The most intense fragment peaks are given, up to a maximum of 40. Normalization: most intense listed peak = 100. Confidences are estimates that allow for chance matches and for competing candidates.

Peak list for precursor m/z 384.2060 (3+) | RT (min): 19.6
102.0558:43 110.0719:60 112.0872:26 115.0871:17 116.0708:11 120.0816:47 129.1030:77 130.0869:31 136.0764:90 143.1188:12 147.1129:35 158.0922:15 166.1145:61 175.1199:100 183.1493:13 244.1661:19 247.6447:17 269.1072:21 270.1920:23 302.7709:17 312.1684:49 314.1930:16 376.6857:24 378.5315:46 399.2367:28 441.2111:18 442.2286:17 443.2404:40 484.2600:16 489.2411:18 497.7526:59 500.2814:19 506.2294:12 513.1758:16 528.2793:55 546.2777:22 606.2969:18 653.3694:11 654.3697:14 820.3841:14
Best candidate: RLEEYERR
How sure: 99%
PTMs: none; Monoisotopic mass: 1149.5891 Da; Precursor error: +6.2 ppm; Share of listed intensity explained: 61%; Backbone bonds with an ion: 6 of 7; Observed mass: 1149.596 Da; Order taken from the database: Y5-E6
Annotation: 102.0558 Imm-E, 112.0872 Imm-R-NH3, 136.0764 Imm-Y, 158.0922 y1-NH3, 166.1145 y2^2, 175.1199 y1, 270.1920 b2, 312.1684 y4^2, 314.1930 y2-NH3, 376.6857 y5^2, 378.5315 prec-NH3^3, 399.2367 b3, 441.2111 y6^2, 443.2404 y3-NH3, 489.2411 y7-NH3^2, 497.7526 y7^2, 500.2814 a4, 528.2793 b4, 606.2969 y4-NH3, 820.3841 b6

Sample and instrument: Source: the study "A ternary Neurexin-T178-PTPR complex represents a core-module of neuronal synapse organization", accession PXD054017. The study covers Mus musculus and Rattus norvegicus. enzyme=trypsin. The data were collected using HCD fragmentation.